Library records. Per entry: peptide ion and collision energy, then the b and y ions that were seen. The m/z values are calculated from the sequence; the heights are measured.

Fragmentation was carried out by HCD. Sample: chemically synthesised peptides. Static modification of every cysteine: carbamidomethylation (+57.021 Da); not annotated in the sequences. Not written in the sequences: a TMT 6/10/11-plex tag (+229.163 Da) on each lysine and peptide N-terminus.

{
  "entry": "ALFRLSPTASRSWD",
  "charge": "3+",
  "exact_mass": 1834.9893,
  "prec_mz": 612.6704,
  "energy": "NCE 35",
  "peaks": [[134.04, 0.14, "y1"], [301.21, 0.24, "b1"], [320.12, 0.18, "y2"], [359.23, 0.89, "b4²⁺"], [414.29, 0.50, "b2"], [415.78, 0.12, "b5²⁺"], [459.29, 0.25, "b6²⁺"], [460.22, 0.44, "y8²⁺"], [558.34, 0.26, "b8²⁺"], [561.36, 0.32, "b3"], [593.86, 0.26, "b9²⁺"], [637.38, 0.26, "b10²⁺"], [650.29, 0.15, "y5"], [721.33, 0.24, "y6"], [822.37, 0.43, "y7"], [919.43, 1.00, "y8"], [1006.46, 0.42, "y9"], [1119.54, 0.40, "y10"]]
}

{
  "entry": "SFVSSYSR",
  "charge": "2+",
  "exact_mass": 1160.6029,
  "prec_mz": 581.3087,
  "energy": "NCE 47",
  "peaks": [[175.12, 1.00, "y1"], [262.15, 0.17, "y2"], [317.20, 0.55, "b1"], [425.21, 0.07, "y3"], [464.27, 0.81, "b2"], [512.25, 0.08, "y4"], [563.34, 0.41, "b3"], [599.28, 0.13, "y5"], [650.37, 0.38, "b4"], [698.35, 0.07, "y6"], [737.40, 0.20, "b5"], [845.42, 0.06, "y7"], [900.47, 0.02, "b6"]]
}

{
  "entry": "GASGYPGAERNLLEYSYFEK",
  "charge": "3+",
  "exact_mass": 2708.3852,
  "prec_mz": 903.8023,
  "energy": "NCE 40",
  "peaks": [[120.08, 0.13, "immonium F"], [287.19, 0.31, "b1"], [358.23, 0.25, "b2"], [376.28, 0.74, "y1"], [445.26, 0.19, "b3"], [502.28, 0.54, "b4"], [505.32, 0.32, "y2"], [588.30, 0.09, "b10²⁺"], [645.33, 0.04, "b11²⁺"], [652.39, 0.46, "y3"], [665.35, 1.00, "b5"], [701.87, 0.06, "b12²⁺"], [758.41, 0.08, "b13²⁺"], [815.45, 0.20, "y4"], [819.42, 0.18, "b7"], [822.93, 0.17, "b14²⁺"], [845.95, 0.04, "y11²⁺"], [890.46, 0.19, "b8"], [902.48, 0.24, "y5"], [947.98, 0.11, "b16²⁺"], [1019.50, 0.13, "b9"], [1023.03, 0.07, "y15²⁺"], [1029.51, 0.05, "b17²⁺"], [1065.55, 0.22, "y6"], [1103.04, 0.03, "b18²⁺"], [1167.57, 0.05, "b19²⁺"], [1176.59, 0.10, "y18²⁺"], [1194.59, 0.13, "y7"], [1307.67, 0.09, "y8"], [1534.80, 0.06, "y10"]]
}

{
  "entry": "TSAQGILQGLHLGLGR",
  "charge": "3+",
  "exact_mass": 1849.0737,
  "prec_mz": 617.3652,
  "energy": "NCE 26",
  "peaks": [[175.12, 0.06, "y1"], [232.14, 0.13, "y2"], [326.70, 0.43, "y6²⁺"], [345.22, 0.07, "y3"], [383.24, 0.11, "y7²⁺"], [402.25, 0.55, "y4"], [411.75, 0.34, "y8²⁺"], [475.78, 0.26, "y9²⁺"], [489.29, 0.06, "b3"], [515.33, 0.45, "y5"], [532.32, 0.55, "y10²⁺"], [588.86, 0.06, "y11²⁺"], [652.39, 0.74, "y6"], [668.38, 0.68, "b11²⁺"], [674.37, 0.92, "b5"], [724.92, 0.49, "b12²⁺"], [753.44, 0.15, "b13²⁺"], [765.47, 0.17, "y7"], [787.45, 1.00, "b6"], [809.98, 0.24, "b14²⁺"], [822.49, 0.92, "y8"], [838.49, 0.14, "b15²⁺"], [900.54, 0.42, "b7"], [950.55, 0.61, "y9"], [1028.59, 0.11, "b8"], [1063.64, 0.33, "y10"], [1085.62, 0.16, "b9"], [1198.70, 0.21, "b10"]]
}

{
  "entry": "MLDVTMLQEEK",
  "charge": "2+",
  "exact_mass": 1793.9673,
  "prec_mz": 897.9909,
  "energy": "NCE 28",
  "peaks": [[361.21, 0.41, "b1"], [376.28, 0.43, "y1"], [474.29, 0.29, "b2"], [505.32, 0.31, "y2"], [589.32, 1.00, "b3"], [634.36, 0.18, "y3"], [688.39, 0.31, "b4"], [762.42, 0.25, "y4"], [789.44, 0.21, "b5"], [875.50, 0.24, "y5"], [920.48, 0.18, "b6"], [1006.54, 0.12, "y6"], [1033.56, 0.14, "b7"], [1107.59, 0.20, "y7"], [1161.62, 0.06, "b8"], [1206.66, 0.28, "y8"], [1290.66, 0.05, "b9"], [1321.69, 0.09, "y9"], [1419.71, 0.05, "b10"], [1434.77, 0.07, "y10"]]
}

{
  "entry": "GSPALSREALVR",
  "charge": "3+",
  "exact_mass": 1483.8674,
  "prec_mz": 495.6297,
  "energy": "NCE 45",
  "peaks": [[175.12, 1.00, "y1"], [274.19, 0.10, "y2"], [287.19, 0.14, "b1"], [372.23, 0.02, "y6²⁺"], [374.22, 1.00, "b2"], [387.27, 0.08, "y3"], [415.75, 0.03, "y7²⁺"], [449.77, 0.14, "b7²⁺"], [458.31, 0.27, "y4"], [471.28, 0.06, "b3"], [472.29, 0.02, "y8²⁺"], [507.81, 0.02, "y9²⁺"], [542.31, 0.77, "b4"], [549.81, 0.23, "b9²⁺"], [556.33, 0.08, "y10²⁺"], [587.35, 0.23, "y5"], [599.85, 0.02, "y11²⁺"], [606.35, 0.07, "b10²⁺"], [655.40, 0.17, "b5"], [655.89, 0.03, "b11²⁺"], [742.43, 0.06, "b6"], [898.53, 0.01, "b7"], [1027.57, 0.07, "b8"], [1098.61, 0.02, "b9"], [1111.66, 0.01, "y10"]]
}

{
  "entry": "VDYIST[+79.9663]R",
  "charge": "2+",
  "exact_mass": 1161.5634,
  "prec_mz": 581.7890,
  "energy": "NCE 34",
  "peaks": [[175.12, 0.48, "y1"], [329.24, 0.18, "b1"], [444.27, 1.00, "b2"], [607.33, 0.49, "b3"], [719.31, 0.03, "y5"], [720.41, 0.45, "b4"], [807.45, 0.11, "b5"]]
}

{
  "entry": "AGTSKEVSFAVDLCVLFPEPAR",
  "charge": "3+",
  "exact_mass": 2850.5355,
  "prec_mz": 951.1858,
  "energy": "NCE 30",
  "peaks": [[120.08, 0.06, "immonium F"], [175.12, 0.14, "y1"], [343.21, 0.25, "y3"], [516.81, 0.14, "b6²⁺"], [566.34, 0.23, "b7²⁺"], [569.30, 0.38, "y5"], [609.86, 0.15, "b8²⁺"], [683.39, 0.19, "b9²⁺"], [716.37, 0.39, "y6"], [718.91, 0.39, "b10²⁺"], [768.45, 0.47, "b11²⁺"], [825.96, 1.00, "b12²⁺"], [829.46, 0.33, "y7"], [882.50, 0.40, "b13²⁺"], [928.53, 0.26, "y8"], [962.52, 0.33, "b14²⁺"], [1012.05, 0.56, "b15²⁺"], [1032.61, 0.11, "b6"], [1068.59, 0.73, "b16²⁺"], [1088.56, 0.29, "y9"], [1142.13, 0.29, "b17²⁺"], [1201.64, 0.40, "y10"], [1255.17, 0.26, "b19²⁺"], [1316.67, 0.42, "y11"], [1415.74, 0.18, "y12"], [1486.77, 0.09, "y13"]]
}

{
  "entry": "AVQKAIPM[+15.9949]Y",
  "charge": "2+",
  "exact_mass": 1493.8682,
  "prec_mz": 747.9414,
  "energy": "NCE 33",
  "peaks": [[301.21, 0.06, "b1"], [329.12, 0.04, "y2"], [400.28, 0.05, "b2"], [426.17, 0.26, "y3"], [443.30, 0.08, "b4²⁺"], [478.82, 0.42, "b5²⁺"], [528.33, 0.03, "b3"], [535.36, 1.00, "b6²⁺"], [583.89, 0.03, "b7²⁺"], [657.40, 0.05, "b8²⁺"], [885.59, 0.05, "b4"], [956.63, 0.15, "b5"], [1069.71, 0.21, "b6"], [1194.68, 0.01, "y8"]]
}

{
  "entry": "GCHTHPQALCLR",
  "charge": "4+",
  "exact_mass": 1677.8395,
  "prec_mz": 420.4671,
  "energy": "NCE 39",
  "peaks": [[175.12, 1.00, "y1"], [274.80, 0.03, "b5³⁺"], [281.16, 0.02, "y4²⁺"], [287.19, 0.19, "b1"], [288.20, 0.32, "y2"], [292.64, 0.16, "b3²⁺"], [307.15, 0.04, "b6³⁺"], [343.17, 0.19, "b4²⁺"], [349.84, 0.04, "b7³⁺"], [411.70, 0.30, "b5²⁺"], [429.24, 0.02, "y7²⁺"], [447.22, 0.50, "b2"], [448.23, 0.80, "y3"], [460.22, 0.05, "b6²⁺"], [524.25, 0.15, "b7²⁺"], [559.77, 0.03, "b8²⁺"], [561.32, 0.33, "y4"], [584.28, 0.47, "b3"], [632.35, 0.52, "y5"], [685.33, 0.40, "b4"], [760.41, 0.31, "y6"], [822.39, 0.16, "b5"], [857.47, 0.12, "y7"]]
}

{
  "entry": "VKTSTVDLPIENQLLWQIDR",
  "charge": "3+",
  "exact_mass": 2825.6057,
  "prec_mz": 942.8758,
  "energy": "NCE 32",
  "peaks": [[175.12, 0.09, "y1"], [290.15, 0.03, "y2"], [329.24, 0.01, "b1"], [403.23, 0.04, "y3"], [437.79, 0.02, "b4²⁺"], [488.32, 0.07, "b5²⁺"], [531.29, 0.06, "y4"], [537.85, 0.07, "b6²⁺"], [595.36, 1.00, "b7²⁺"], [651.91, 0.51, "b8²⁺"], [700.43, 0.12, "b9²⁺"], [717.37, 0.11, "y5"], [756.97, 0.09, "b10²⁺"], [762.91, 0.08, "y12²⁺"], [819.45, 0.01, "y13²⁺"], [821.49, 0.07, "b11²⁺"], [830.45, 0.09, "y6"], [878.52, 0.04, "b12²⁺"], [942.55, 0.18, "b13²⁺"], [943.54, 0.44, "y7"], [999.09, 0.04, "b14²⁺"], [1055.63, 0.03, "b15²⁺"], [1071.59, 0.02, "y8"], [1074.69, 0.01, "b6"], [1185.64, 0.05, "y9"], [1189.72, 0.07, "b7"], [1302.80, 0.06, "b8"], [1314.68, 0.05, "y10"], [1427.76, 0.02, "y11"], [1524.82, 0.07, "y12"]]
}

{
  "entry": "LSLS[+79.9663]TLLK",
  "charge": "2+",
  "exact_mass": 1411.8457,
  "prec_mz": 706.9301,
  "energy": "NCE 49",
  "peaks": [[343.25, 0.93, "b1"], [376.28, 0.95, "y1"], [430.29, 1.00, "b2"], [489.36, 0.52, "y2"], [543.37, 0.23, "b3"], [602.44, 0.21, "y3"], [703.49, 0.14, "y4"]]
}